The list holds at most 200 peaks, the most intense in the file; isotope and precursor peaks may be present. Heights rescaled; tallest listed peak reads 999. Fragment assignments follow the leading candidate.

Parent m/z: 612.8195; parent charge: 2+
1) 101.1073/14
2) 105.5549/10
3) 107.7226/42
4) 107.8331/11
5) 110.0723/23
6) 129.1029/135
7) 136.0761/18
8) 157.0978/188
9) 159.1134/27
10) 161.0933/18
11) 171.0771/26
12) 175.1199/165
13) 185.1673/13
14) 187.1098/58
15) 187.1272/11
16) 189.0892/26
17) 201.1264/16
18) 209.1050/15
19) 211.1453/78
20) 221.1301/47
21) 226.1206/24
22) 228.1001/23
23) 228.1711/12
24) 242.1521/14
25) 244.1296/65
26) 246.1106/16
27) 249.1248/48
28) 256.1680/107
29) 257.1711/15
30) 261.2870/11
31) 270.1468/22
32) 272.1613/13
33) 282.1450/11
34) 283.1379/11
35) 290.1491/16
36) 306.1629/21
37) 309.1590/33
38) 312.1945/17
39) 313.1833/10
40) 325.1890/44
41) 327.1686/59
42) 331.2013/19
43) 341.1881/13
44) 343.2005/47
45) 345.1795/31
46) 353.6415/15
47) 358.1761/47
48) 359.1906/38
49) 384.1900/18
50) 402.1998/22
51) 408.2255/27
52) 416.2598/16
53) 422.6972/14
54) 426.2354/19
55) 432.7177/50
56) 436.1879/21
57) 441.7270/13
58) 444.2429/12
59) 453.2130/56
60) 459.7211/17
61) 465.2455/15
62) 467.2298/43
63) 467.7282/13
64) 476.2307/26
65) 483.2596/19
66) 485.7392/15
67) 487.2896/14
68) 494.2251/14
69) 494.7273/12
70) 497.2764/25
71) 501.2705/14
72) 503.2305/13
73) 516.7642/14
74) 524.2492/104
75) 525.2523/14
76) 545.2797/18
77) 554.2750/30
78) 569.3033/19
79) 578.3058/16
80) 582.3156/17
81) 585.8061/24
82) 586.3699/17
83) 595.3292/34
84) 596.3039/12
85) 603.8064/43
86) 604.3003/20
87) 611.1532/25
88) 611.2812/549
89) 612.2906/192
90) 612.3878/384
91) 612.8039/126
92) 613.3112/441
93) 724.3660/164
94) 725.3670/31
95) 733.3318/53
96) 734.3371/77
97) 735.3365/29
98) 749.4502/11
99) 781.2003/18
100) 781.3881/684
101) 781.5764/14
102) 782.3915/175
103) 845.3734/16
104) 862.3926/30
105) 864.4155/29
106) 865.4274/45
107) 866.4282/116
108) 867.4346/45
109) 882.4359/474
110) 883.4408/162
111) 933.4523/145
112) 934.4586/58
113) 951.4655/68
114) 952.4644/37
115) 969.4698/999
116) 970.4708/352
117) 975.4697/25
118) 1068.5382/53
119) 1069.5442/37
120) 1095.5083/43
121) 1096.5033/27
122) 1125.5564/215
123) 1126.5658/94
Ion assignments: y1 +R (175.1199), y2 +D (290.1491), y3 +Y (453.2130), y4 +A (524.2492), y6 +IS (724.3660), y7 +G (781.3881), y8 +T (882.4359), y8^2+ (441.7270), y9 +S (969.4698), y10 +V (1068.5382), y11 +G (1125.5564), b2 +VG (157.0978), b3 +V (256.1680), b4 +S (343.2005), b5 +T (444.2429), b6 +G (501.2705), y3-17 (436.1879), y8-18^2+ (432.7177), y9-18 (951.4655), y9-18^2+ (476.2307), y11-18^2+ (554.2750), b4-18 (325.1890), b5-18 (426.2354), b6-18 (483.2596), a2 (129.1029), a3 (228.1711), p-18^2+ (603.8064), p-17^2+ (604.3003), internal VS-28 (159.1134), internal ST-28 (161.0933), internal ST-18 (171.0771), internal VS (187.1098), internal ST (189.0892), internal IS (201.1264), internal GVS-18 (226.1206), internal STG-18 (228.1001), internal GVS (244.1296), internal STG (246.1106), internal TGI (272.1613), internal GVST (345.1795), imm(Y) (136.0761), b3 isotope (257.1711), y4 isotope (525.2523), y6 isotope (725.3670), y7 isotope (782.3915), y8 isotope (883.4408), y9-18 isotope (952.4644), y9 isotope (970.4708), y10 isotope (1069.5442), y11 isotope (1126.5658)
First choice: VGVSTGISAYDR
Est. probability: 0.99
Modified residues: none; Molecular formula: C52H85N15O19; Monoisotopic mass: 1223.6146 Da; Error: +8.0 ppm; Share of listed intensity explained: 59%; Backbone bonds with an ion: 10 of 11; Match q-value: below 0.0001; Source protein: Riboflavin biosynthesis protein RibBA (ribBA, A0A4P6HU99)

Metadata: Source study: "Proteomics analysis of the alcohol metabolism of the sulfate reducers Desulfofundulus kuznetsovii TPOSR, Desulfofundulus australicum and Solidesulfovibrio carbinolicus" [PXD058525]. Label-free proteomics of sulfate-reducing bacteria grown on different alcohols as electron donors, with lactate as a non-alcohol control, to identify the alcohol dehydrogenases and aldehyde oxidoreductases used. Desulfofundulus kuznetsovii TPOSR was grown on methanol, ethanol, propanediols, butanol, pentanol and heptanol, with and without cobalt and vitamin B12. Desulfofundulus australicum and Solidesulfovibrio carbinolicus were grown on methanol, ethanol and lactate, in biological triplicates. Experimental condition: material: cells; genotype: wild type; treatment: electron donor: ethanol; dose: 20 mM; medium: sulfate basal medium with cobalt and vitamin B12; time: mid-exponential phase. Digestion was done with trypsin. Peptides were fragmented with HCD and the spectra were recorded on Orbitrap Exploris 480.